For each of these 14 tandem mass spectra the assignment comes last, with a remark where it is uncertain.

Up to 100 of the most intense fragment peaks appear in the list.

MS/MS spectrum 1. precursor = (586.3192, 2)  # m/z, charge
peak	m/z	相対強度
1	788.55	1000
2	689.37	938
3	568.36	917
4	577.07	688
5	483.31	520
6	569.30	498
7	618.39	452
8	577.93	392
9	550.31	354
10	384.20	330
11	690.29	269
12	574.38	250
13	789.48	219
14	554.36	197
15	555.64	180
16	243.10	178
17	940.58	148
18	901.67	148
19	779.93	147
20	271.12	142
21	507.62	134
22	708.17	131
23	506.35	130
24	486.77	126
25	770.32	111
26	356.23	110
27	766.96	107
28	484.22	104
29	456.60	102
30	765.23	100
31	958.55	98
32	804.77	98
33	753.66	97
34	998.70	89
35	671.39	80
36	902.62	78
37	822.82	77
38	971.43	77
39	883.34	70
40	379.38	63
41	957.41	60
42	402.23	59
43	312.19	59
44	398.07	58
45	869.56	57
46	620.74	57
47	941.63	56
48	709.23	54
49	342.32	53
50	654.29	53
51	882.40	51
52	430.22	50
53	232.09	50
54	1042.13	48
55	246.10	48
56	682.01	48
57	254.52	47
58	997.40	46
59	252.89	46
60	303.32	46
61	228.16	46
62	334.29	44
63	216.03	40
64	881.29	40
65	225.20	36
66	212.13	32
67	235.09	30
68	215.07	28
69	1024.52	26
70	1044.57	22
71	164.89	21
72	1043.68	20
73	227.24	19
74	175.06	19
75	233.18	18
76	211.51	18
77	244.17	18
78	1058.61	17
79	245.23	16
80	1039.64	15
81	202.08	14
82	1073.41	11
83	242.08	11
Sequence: [Acetyl]-DILVATDVAGR
Reliability: medium, 75%
Neutral mass: 1170.624 Da
Fragment matches: {"215.07": "y2-NH3", "232.09": "y2", "243.10": "a2", "271.12": "b2", "303.32": "y3", "356.23": "a3", "384.20": "b3", "402.23": "y4", "483.31": "b4", "484.22": "b4 M+1", "554.36": "b5", "577.07": "p-H2O^2", "618.39": "y6", "671.39": "y7-H2O", "689.37": "y7", "690.29": "y7 M+1", "788.55": "y8", "789.48": "y8 M+1", "869.56": "b8", "901.67": "y9", "902.62": "y9 M+1", "940.58": "b9", "941.63": "b9 M+1"}

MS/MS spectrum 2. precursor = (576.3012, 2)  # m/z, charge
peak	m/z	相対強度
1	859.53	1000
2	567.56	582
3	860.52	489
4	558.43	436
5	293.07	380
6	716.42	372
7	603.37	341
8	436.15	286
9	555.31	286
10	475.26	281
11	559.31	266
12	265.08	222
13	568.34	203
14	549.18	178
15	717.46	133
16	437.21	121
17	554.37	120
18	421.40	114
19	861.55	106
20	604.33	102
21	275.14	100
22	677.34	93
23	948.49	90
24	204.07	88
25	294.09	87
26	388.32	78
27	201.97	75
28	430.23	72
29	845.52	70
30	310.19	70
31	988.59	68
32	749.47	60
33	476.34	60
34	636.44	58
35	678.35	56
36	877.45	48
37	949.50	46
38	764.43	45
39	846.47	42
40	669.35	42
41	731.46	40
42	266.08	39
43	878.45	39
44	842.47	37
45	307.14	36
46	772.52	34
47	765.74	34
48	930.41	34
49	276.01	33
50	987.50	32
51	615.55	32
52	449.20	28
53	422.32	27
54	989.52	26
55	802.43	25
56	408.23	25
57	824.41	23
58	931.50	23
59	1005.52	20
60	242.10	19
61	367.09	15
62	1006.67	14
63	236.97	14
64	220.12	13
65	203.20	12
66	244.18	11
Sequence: YEE[Methyl]LQSLAGK
Reliability: fairly high, 90%
Molecular formula: C51H82N12O18
Precursor mass error: +0.7 ppm
Intensity explained: 67%
Bond coverage: 8 of 9
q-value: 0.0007
Neutral mass: 1150.588 Da
Fragment matches: {"204.07": "y2", "265.08": "a2", "275.14": "y3", "293.07": "b2", "388.32": "y4", "408.23": "a3", "421.40": "y8-H2O^2", "430.23": "y8^2", "436.15": "b3", "475.26": "y5", "476.34": "y5 M+1", "549.18": "b4", "567.56": "p-H2O^2", "603.37": "y6", "604.33": "y6 M+1", "677.34": "b5", "716.42": "y7", "717.46": "y7 M+1", "764.43": "b6", "842.47": "y8-NH3", "859.53": "y8", "860.52": "y8 M+1", "877.45": "b7", "930.41": "b8-H2O", "948.49": "b8", "949.50": "b8 M+1", "987.50": "b9-H2O", "1005.52": "b9", "1006.67": "b9 M+1"}

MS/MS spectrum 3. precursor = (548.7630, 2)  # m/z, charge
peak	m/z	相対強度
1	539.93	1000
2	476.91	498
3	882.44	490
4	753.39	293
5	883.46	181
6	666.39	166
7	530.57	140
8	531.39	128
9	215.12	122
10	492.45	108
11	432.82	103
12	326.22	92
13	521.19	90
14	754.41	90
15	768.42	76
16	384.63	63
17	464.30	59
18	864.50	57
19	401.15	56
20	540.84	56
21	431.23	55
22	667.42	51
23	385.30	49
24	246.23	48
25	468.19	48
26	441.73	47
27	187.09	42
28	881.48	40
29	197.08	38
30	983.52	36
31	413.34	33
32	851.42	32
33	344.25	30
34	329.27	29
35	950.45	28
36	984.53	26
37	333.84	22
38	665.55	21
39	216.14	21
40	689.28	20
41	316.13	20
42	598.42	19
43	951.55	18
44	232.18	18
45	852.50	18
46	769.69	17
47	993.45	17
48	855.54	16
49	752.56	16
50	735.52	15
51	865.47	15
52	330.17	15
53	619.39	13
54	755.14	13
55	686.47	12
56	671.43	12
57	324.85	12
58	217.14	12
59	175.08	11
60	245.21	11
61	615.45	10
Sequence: LTESN[Deamidated]SAM[Oxidation]VK
Reliability: fairly high, 95%
Molecular formula: C44H77N11O19S
Precursor mass error: -0.3 ppm
Intensity explained: 66%
Bond coverage: 7 of 9
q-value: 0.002
Neutral mass: 1095.511 Da
Fragment matches: {"197.08": "b2-H2O", "215.12": "b2", "246.23": "y2", "326.22": "b3-H2O", "333.84": "y6^2", "344.25": "b3", "413.34": "b4-H2O", "431.23": "b4", "432.82": "y8-H2O^2", "441.73": "y8^2", "464.30": "y4", "492.45": "y9^2", "539.93": "p-H2O^2", "666.39": "y6", "667.42": "y6 M+1", "753.39": "y7", "754.41": "y7 M+1", "851.42": "b8", "852.50": "b8 M+1", "864.50": "y8-H2O", "882.44": "y8", "883.46": "y8 M+1", "950.45": "b9", "951.55": "b9 M+1", "983.52": "y9", "984.53": "y9 M+1"}

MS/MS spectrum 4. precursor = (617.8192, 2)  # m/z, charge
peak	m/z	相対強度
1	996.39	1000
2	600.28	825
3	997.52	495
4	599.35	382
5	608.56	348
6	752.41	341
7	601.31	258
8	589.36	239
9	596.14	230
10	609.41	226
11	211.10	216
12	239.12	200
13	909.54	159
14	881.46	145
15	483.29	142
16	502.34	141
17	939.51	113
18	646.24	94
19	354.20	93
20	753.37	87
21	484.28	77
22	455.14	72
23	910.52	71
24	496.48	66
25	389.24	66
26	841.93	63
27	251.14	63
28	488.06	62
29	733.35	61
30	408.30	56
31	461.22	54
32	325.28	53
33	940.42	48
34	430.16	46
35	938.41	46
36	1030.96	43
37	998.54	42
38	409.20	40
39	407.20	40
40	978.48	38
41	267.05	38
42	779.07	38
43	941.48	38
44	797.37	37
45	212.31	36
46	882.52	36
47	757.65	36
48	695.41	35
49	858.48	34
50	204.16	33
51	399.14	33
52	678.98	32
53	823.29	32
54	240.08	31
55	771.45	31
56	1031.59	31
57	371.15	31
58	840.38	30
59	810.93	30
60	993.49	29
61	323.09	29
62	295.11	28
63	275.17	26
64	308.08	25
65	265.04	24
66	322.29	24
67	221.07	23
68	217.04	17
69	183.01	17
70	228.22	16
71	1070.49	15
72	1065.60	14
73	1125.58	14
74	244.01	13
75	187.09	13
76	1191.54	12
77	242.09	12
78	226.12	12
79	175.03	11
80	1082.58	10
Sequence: [Delta:H(2)C(2)]-LVDEYSLNAGK
Reliability: fairly high, 85%
Precursor mass error: -0.2 ppm
Intensity explained: 49%
Bond coverage: 8 of 10
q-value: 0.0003
Neutral mass: 1233.624 Da
Fragment matches: {"204.16": "y2", "211.10": "a2", "239.12": "b2", "275.17": "y3", "354.20": "b3", "371.15": "y4-H2O", "389.24": "y4", "483.29": "b4", "502.34": "y5", "589.36": "y6", "608.56": "p-H2O^2", "646.24": "b5", "733.35": "b6", "752.41": "y7", "753.37": "y7 M+1", "881.46": "y8", "882.52": "y8 M+1", "978.48": "y9-H2O", "996.39": "y9", "997.52": "y9 M+1", "1031.59": "b9", "1070.49": "b10-H2O"}

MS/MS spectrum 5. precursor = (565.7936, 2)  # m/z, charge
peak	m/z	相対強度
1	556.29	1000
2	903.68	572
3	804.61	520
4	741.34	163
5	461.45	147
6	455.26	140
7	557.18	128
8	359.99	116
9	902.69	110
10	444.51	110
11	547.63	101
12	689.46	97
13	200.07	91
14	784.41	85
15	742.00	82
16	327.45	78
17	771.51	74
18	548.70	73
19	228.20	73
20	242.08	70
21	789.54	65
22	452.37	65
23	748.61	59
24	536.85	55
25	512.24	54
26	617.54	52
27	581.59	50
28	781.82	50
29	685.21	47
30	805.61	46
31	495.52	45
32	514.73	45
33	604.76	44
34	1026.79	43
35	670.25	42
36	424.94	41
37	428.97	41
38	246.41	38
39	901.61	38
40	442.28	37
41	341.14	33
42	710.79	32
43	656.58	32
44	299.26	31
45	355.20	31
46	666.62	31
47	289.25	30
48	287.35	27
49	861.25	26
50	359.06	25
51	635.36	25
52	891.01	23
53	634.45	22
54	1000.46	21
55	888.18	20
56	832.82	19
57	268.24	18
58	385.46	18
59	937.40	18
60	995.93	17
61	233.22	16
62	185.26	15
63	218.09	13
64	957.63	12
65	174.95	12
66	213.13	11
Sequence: NLVDN[Deamidated]ITGQR
Reliability: high, 98%
Molecular formula: C46H79N15O18
Precursor mass error: -0.1 ppm
Intensity explained: 53%
Bond coverage: 5 of 9
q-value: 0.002
Neutral mass: 1129.573 Da
Fragment matches: {"200.07": "a2", "228.20": "b2", "299.26": "a3", "327.45": "b3", "442.28": "b4", "452.37": "y8^2", "461.45": "y4", "556.29": "p-H2O^2", "689.46": "y6", "771.51": "b7", "804.61": "y7", "805.61": "y7 M+1", "903.68": "y8"}

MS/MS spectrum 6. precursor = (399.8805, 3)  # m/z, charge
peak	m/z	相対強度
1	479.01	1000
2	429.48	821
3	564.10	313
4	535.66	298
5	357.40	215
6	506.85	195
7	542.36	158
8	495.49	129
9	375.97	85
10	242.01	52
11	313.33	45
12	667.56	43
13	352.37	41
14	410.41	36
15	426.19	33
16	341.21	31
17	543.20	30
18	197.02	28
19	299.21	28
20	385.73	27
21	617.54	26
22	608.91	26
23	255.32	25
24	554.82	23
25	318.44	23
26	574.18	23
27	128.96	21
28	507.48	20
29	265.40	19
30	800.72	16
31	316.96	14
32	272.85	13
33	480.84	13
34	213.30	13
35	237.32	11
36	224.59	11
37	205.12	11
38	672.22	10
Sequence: AGLVGPEFHE[Methyl]K
Reliability: medium, 70%
Runners-up: AGLVGPE[Methyl]FHEK [very low, 15%]
Too few site-determining ions to place the modification firmly.
Neutral mass: 1196.620 Da
Fragment matches, taking the likeliest candidate: {"128.96": "b2", "242.01": "b3", "341.21": "b4", "352.37": "y5^2", "357.40": "y9^3", "429.48": "y7^2", "479.01": "y8^2", "495.49": "b6", "535.66": "y9^2", "554.82": "y10-H2O^2", "564.10": "y10^2", "574.18": "y4"}

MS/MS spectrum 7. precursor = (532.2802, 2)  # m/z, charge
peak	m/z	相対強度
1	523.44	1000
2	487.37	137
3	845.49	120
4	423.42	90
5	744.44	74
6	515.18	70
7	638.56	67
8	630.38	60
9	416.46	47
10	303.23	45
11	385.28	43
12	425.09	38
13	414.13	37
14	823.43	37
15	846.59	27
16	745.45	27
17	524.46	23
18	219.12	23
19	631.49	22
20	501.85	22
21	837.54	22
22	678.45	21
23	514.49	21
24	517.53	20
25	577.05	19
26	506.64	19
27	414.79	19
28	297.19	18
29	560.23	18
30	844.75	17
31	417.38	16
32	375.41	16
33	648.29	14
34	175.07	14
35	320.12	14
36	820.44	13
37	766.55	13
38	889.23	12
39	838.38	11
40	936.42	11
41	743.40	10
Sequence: FATNE[Methyl]AIQR
Reliability: fairly high, 90%
Molecular formula: C46H74N14O15
Precursor mass error: +0.0 ppm
Intensity explained: 62%
Bond coverage: 4 of 8
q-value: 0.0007
Neutral mass: 1062.546 Da
Fragment matches: {"219.12": "b2", "303.23": "y2", "423.42": "y7^2", "487.37": "y4", "523.44": "p-H2O^2", "648.29": "b6", "845.49": "y7", "846.59": "y7 M+1"}

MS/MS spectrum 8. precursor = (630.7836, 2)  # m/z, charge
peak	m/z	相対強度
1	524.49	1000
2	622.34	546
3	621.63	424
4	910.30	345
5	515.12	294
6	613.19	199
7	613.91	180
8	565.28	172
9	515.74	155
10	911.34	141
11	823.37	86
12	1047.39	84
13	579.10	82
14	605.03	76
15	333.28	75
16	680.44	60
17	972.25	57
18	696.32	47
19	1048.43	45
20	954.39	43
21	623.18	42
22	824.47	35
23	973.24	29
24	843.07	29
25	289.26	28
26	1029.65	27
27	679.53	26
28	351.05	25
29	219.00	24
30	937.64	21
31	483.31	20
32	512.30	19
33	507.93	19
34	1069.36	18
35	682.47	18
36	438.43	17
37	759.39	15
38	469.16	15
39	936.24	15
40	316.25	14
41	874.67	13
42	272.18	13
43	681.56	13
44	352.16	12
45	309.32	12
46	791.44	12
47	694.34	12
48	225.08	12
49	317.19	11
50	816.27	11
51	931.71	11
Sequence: NVHSE[Methyl]DFENR
Reliability: medium, 80%
Runners-up: NVHSED[Methyl]FENR [very low, 10%]
Too few site-determining ions to place the modification firmly.
Neutral mass: 1259.553 Da
Fragment matches, taking the likeliest candidate: {"289.26": "y2", "333.28": "b3-H2O", "351.05": "b3", "515.12": "y8-H2O^2", "524.49": "y8^2", "565.28": "y4", "621.63": "p-H2O^2", "680.44": "y5", "681.56": "y5 M+1", "696.32": "b6", "823.37": "y6", "824.47": "y6 M+1", "910.30": "y7", "911.34": "y7 M+1", "954.39": "b8-H2O", "972.25": "b8", "973.24": "b8 M+1", "1047.39": "y8", "1048.43": "y8 M+1"}

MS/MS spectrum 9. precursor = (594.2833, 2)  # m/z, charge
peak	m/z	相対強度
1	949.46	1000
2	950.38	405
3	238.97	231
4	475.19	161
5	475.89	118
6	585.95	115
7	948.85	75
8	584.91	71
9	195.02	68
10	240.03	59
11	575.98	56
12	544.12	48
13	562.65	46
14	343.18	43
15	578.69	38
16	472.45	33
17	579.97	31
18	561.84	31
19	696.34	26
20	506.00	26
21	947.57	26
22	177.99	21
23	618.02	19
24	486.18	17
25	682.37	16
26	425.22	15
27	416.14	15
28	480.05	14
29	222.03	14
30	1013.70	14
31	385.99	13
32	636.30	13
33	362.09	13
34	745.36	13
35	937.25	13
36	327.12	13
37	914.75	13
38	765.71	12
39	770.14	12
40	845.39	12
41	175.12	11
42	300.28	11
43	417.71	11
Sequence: THPQW[Dioxidation]YPAR
Reliability: fairly high, 85%
Molecular formula: C54H74N16O15
Precursor mass error: +0.1 ppm
Intensity explained: 61%
Bond coverage: 2 of 8
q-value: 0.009
Neutral mass: 1186.552 Da
Fragment matches: {"238.97": "b2", "343.18": "y3", "475.19": "y7^2", "949.46": "y7", "950.38": "y7 M+1"}

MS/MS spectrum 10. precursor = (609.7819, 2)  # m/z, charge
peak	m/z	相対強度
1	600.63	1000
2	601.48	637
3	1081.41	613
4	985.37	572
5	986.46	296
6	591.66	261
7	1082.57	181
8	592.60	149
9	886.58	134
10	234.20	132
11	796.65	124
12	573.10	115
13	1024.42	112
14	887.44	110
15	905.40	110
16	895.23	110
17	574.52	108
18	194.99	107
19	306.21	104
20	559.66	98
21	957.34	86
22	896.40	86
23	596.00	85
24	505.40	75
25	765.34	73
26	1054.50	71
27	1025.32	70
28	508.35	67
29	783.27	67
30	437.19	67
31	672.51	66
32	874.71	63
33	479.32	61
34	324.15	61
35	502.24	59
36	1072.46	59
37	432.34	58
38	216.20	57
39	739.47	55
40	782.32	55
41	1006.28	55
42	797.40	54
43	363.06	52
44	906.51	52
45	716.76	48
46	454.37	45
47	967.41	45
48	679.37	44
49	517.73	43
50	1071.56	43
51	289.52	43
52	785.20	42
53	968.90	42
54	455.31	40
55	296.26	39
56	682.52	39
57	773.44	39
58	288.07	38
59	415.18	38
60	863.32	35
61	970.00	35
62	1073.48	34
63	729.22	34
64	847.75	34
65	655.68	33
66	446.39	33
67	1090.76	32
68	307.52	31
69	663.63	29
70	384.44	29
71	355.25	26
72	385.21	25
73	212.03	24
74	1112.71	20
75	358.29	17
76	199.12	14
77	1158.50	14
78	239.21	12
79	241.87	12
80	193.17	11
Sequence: HGELW[Dioxidation]C[Carbamidomethyl]AVSK
Reliability: medium, 80%
Neutral mass: 1217.549 Da
Fragment matches: {"194.99": "b2", "234.20": "y2", "306.21": "b3-H2O", "324.15": "b3", "437.19": "b4", "600.63": "p-H2O^2", "765.34": "y6-NH3", "782.32": "y6", "957.34": "a8", "967.41": "b8-H2O", "985.37": "b8", "986.46": "b8 M+1", "1024.42": "y8", "1025.32": "y8 M+1", "1072.46": "b9", "1073.48": "b9 M+1", "1081.41": "y9", "1082.57": "y9 M+1"}

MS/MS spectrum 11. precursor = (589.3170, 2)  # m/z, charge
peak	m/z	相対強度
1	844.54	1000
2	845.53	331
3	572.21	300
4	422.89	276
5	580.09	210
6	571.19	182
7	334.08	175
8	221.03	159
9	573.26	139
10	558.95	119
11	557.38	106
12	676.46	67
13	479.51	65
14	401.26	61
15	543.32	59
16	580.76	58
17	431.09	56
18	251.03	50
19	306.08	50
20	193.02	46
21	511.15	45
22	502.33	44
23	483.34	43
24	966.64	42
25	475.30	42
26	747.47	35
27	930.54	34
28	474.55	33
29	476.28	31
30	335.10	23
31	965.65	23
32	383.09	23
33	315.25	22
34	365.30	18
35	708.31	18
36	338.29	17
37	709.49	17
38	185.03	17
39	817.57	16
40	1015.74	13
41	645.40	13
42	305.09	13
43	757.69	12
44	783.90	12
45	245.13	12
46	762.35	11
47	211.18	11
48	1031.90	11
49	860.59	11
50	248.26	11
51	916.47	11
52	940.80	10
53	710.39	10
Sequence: M[Dioxidation]GLPAAPFLTK
Reliability: fairly high, 85%
Molecular formula: C54H88N12O15S
Precursor mass error: -1.6 ppm
Intensity explained: 61%
Bond coverage: 5 of 10
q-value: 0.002
Neutral mass: 1176.619 Da
Fragment matches: {"193.02": "a2", "221.03": "b2", "306.08": "a3", "334.08": "b3", "422.89": "y8^2", "431.09": "b4", "479.51": "y9^2", "502.33": "b5", "580.09": "p-H2O^2", "676.46": "y6", "747.47": "y7", "844.54": "y8", "845.53": "y8 M+1", "930.54": "b9"}

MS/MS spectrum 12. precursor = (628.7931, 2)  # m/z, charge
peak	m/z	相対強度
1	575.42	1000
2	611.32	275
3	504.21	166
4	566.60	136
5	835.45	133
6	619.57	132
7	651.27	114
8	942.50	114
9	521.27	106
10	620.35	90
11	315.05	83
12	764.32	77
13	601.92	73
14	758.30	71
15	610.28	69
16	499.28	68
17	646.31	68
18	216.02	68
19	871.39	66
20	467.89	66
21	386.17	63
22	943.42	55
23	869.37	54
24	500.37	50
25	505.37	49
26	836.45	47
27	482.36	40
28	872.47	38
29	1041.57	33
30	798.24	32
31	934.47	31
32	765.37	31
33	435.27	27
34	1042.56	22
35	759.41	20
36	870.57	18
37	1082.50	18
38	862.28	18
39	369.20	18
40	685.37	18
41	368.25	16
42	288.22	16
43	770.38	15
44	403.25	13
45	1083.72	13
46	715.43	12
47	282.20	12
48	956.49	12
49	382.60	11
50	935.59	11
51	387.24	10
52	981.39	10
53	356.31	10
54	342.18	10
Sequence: TNVALM[Oxidation]C[Carbamidomethyl]M[Dioxidation]LR
Reliability: fairly high, 90%
Molecular formula: C49H89N15O17S3
Precursor mass error: -0.5 ppm
Intensity explained: 36%
Bond coverage: 7 of 9
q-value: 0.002
Neutral mass: 1255.572 Da
Fragment matches: {"216.02": "b2", "288.22": "y2", "315.05": "b3", "369.20": "b4-NH3", "386.17": "b4", "387.24": "b4 M+1", "482.36": "b5-NH3", "499.28": "b5", "521.27": "y8^2", "611.32": "y4", "619.57": "p-H2O^2", "646.31": "b6", "758.30": "y5", "759.41": "y5 M+1", "871.39": "y6", "872.47": "y6 M+1", "942.50": "y7", "943.42": "y7 M+1", "1041.57": "y8", "1042.56": "y8 M+1", "1082.50": "b9"}

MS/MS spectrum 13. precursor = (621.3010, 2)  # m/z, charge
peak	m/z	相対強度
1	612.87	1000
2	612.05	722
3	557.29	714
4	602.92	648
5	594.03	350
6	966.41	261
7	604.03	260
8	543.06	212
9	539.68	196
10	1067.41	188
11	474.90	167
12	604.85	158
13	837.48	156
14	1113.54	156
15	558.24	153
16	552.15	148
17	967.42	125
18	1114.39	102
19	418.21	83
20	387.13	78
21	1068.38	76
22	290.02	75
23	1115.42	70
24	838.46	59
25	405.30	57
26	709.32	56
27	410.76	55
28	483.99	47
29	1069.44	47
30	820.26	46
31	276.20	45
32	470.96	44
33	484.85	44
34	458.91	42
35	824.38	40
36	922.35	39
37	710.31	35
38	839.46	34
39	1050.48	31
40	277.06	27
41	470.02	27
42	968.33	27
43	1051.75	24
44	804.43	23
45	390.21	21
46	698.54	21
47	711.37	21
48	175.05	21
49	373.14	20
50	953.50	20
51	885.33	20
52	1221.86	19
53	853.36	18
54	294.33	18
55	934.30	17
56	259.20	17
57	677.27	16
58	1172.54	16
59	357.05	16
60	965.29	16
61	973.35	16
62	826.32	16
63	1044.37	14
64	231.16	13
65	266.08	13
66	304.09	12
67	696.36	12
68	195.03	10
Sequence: KFEQM[Dioxidation]KQDR
Reliability: fairly high, 90%
Molecular formula: C51H84N16O18S
Precursor mass error: +0.3 ppm
Intensity explained: 45%
Bond coverage: 7 of 8
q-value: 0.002
Neutral mass: 1240.587 Da
Fragment matches: {"175.05": "y1", "276.20": "b2", "290.02": "y2", "387.13": "b3-H2O", "405.30": "b3", "418.21": "y3", "474.90": "y7-H2O^2", "483.99": "y7^2", "557.29": "y8^2", "612.05": "p-H2O^2", "709.32": "y5", "820.26": "y6-NH3", "824.38": "b6", "837.48": "y6", "838.46": "y6 M+1", "966.41": "y7", "967.42": "y7 M+1", "1050.48": "b8-NH3", "1067.41": "b8", "1068.38": "b8 M+1", "1113.54": "y8", "1114.39": "y8 M+1"}

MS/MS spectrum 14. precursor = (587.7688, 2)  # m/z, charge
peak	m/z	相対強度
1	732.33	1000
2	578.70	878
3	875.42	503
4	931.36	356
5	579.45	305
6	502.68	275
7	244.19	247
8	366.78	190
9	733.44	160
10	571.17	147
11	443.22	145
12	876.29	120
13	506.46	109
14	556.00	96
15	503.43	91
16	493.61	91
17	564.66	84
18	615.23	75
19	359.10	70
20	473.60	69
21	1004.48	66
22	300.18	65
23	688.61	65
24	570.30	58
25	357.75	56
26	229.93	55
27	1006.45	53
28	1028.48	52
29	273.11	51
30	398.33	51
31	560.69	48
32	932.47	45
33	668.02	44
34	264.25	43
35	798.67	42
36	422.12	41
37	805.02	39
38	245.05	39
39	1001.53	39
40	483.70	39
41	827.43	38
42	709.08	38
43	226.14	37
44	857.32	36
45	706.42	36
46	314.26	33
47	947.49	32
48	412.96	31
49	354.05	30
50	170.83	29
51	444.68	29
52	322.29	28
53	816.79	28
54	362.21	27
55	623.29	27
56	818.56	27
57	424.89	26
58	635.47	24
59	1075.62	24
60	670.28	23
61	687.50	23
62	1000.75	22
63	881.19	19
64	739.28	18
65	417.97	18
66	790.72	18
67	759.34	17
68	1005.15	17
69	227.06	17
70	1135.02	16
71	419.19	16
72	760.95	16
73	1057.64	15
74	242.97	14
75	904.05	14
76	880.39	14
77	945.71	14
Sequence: GLEE[Methyl]PEM[Oxidation]DPK
Reliability: fairly high, 90%
Molecular formula: C49H79N11O20S
Precursor mass error: +0.6 ppm
Intensity explained: 62%
Bond coverage: 6 of 9
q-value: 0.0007
Neutral mass: 1173.523 Da
Fragment matches: {"226.14": "y2-H2O", "244.19": "y2", "300.18": "b3", "359.10": "y3", "366.78": "y6^2", "443.22": "b4", "502.68": "y8^2", "578.70": "p-H2O^2", "732.33": "y6", "733.44": "y6 M+1", "857.32": "y7-H2O", "875.42": "y7", "876.29": "y7 M+1", "931.36": "b8", "932.47": "b8 M+1", "1004.48": "y8", "1028.48": "b9"}

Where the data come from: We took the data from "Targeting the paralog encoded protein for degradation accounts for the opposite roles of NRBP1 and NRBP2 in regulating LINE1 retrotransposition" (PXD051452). The sample analysed here came from Homo sapiens. Enzyme used for proteolysis: trypsin. The fragment scans are low resolution (about ±0.5 m/z).